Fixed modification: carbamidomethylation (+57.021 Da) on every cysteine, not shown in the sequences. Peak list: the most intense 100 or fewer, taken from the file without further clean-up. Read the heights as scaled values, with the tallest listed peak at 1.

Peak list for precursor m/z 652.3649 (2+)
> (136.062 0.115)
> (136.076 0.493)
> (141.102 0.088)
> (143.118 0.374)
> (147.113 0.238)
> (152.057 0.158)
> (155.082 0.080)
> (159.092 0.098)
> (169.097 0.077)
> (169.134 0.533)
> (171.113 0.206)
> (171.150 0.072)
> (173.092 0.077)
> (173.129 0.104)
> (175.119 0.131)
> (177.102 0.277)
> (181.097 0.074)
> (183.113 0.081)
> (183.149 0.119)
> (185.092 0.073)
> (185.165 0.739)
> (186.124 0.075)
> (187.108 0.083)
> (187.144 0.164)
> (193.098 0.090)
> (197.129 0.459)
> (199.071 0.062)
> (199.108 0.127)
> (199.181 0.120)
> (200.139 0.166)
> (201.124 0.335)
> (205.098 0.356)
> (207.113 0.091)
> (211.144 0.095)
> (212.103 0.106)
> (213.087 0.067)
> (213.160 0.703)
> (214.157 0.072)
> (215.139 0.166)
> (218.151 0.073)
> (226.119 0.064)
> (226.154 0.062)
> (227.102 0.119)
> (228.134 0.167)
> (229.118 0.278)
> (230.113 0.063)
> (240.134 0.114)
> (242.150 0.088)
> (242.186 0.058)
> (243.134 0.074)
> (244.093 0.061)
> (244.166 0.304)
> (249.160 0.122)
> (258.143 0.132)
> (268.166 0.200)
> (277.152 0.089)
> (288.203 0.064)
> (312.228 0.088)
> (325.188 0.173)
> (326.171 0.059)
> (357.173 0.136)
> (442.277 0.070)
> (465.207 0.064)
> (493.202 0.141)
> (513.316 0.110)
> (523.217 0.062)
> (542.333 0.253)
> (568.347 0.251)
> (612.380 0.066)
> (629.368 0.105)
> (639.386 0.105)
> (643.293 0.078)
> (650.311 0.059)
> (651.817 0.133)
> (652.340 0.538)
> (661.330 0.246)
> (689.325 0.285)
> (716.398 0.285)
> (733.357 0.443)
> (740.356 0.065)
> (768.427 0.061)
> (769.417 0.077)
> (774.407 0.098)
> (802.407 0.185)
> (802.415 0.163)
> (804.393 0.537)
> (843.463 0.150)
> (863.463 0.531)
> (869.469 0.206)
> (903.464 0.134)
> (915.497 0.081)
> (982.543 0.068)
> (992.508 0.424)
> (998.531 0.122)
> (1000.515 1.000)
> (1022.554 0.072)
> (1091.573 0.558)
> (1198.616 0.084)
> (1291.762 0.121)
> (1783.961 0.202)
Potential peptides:
* IVVEFSSPNIAK | 99%
PTMs: none
Formula: C60H98N14O18
Monoisotopic mass: 1302.7184 Da
Error: -2.4 ppm
Cleavages seen: 8 of 11
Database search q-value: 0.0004
Species: Mus musculus
Residues whose order the peaks leave open: I1-V2, P8-I10
Marked peaks: 147.113 -> y1; 185.165 -> a2; 200.139 -> y2-18; 201.124 -> y2-17; 213.160 -> b2; 218.151 -> y2; 312.228 -> b3; 325.188 -> PNI internal; 542.333 -> y5; 629.368 -> y6; 716.398 -> y7; 863.463 -> y8; 992.508 -> y9; 1091.573 -> y10

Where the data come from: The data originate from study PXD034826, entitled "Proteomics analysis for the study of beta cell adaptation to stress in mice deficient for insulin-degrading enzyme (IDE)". Sample origin: Mus musculus. Sample conditions: strain: NOD; material: pancreatic islets. enzyme=trypsin. Acquisition instrument: timsTOF. The software merged each recognised isotope cluster into one peak at charge 1.